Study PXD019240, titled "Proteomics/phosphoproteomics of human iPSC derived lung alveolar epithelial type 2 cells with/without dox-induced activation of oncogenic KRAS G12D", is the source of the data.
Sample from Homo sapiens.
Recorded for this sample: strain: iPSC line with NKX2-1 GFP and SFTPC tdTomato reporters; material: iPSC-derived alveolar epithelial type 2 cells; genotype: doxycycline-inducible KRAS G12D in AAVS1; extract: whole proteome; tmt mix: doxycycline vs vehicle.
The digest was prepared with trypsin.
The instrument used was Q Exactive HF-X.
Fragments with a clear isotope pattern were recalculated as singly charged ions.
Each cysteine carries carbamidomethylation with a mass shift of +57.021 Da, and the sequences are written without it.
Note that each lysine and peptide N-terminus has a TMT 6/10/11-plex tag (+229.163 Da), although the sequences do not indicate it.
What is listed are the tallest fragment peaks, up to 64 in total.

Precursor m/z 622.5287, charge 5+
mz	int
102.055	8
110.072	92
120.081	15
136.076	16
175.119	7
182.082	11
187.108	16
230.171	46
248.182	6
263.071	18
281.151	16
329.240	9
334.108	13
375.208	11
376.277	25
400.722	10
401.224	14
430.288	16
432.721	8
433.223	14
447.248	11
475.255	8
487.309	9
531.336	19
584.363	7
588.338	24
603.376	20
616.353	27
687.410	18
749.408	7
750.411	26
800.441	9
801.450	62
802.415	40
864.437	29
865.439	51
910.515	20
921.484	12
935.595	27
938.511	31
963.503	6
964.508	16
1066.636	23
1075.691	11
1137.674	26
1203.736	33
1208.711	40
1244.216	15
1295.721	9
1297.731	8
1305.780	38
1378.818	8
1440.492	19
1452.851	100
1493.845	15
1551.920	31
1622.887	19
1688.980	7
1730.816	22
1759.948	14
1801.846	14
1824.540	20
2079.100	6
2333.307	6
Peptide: VTGEADVEFATHEDAVAAMSKDK
ID confidence: 95%
Elemental formula: C126[13C]12H221N30[15N]3O45S; Calculated mass: 3107.6054 Da; Matched intensity: 37%; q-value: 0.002; From protein: Heterogeneous nuclear ribonucleoprotein H (HNRNPH1, P31943); Measured neutral mass: 3107.607 Da; Order not fixed by the main ion series: A5-D6, V7-E8, F9-T11, S20-D22
Marked peaks: [(376.277, "y1"), (935.595, "y4"), (1066.636, "y5"), (1137.674, "y6"), (1208.711, "y7"), (1378.818, "y9"), (1493.845, "y10"), (1622.887, "y11"), (1759.948, "y12"), (2079.100, "y15"), (329.240, "b1"), (430.288, "b2"), (487.309, "b3"), (616.353, "b4"), (802.415, "b6"), (1730.816, "b14"), (1801.846, "b15"), (102.055, "immonium E"), (110.072, "immonium H"), (120.081, "immonium F"), (230.171, "whole tag")]